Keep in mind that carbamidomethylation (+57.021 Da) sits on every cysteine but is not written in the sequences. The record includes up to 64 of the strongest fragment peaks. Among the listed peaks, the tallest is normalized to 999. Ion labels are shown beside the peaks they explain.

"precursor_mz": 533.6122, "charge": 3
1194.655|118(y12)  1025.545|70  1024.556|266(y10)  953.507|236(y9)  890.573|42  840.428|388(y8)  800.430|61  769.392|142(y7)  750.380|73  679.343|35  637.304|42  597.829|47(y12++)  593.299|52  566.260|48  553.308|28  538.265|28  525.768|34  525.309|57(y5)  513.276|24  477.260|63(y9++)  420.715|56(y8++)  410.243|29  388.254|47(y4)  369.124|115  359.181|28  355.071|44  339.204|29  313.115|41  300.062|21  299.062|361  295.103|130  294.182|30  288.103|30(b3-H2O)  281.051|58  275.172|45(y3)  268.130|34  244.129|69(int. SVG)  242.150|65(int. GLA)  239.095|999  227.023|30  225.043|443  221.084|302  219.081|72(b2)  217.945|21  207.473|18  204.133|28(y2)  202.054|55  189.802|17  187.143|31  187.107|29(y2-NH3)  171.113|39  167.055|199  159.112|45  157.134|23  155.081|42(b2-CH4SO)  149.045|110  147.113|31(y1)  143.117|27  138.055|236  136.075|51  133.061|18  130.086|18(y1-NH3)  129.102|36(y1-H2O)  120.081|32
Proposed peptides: {"AM(+15.99)SVGLALAEDHLAGK": "99%"}
Molecular formula: C68H115N19O23S
Explained intensity: 31%
Backbone bonds with an ion: 11 of 15
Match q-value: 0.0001
Source protein: Transketolase (tkt, P66962)
Neutral mass: 1597.815 Da
Order taken from the database: A1-M2, S3-V4, G5-L6, E10-D11

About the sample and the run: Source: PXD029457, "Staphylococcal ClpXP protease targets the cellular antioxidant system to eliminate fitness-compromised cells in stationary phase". The sample was prepared from Staphylococcus aureus. The protease used was trypsin. Tandem mass spectra were obtained on Orbitrap Fusion Lumos.